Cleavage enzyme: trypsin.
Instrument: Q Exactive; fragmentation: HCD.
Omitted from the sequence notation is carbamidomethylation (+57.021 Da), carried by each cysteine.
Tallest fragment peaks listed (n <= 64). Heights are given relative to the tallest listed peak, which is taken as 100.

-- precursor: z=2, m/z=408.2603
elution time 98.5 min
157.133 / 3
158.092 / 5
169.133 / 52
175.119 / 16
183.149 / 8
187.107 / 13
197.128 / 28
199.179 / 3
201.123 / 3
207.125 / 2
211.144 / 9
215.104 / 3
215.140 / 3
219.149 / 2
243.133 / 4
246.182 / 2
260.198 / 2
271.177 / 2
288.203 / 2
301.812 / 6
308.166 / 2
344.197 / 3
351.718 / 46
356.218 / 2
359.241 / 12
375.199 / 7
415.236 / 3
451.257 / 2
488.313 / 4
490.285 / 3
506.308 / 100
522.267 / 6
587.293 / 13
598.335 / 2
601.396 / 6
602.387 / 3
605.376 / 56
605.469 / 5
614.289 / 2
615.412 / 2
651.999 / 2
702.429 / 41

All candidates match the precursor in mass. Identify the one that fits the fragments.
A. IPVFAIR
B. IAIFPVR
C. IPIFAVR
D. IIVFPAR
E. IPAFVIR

IPVFAIR, option A.

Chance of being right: 99%
What each peak is: 506.308 y4; 605.376 y5; 169.133 PV-CO internal; 351.718 y6²⁺; 702.429 y6; 197.128 PV internal; 175.119 y1; 359.241 y3; 211.144 b2; 183.149 a2; 158.092 y1-NH3; 415.236 PVFA internal; 344.197 PVF internal; 271.177 y2-NH3; 288.203 y2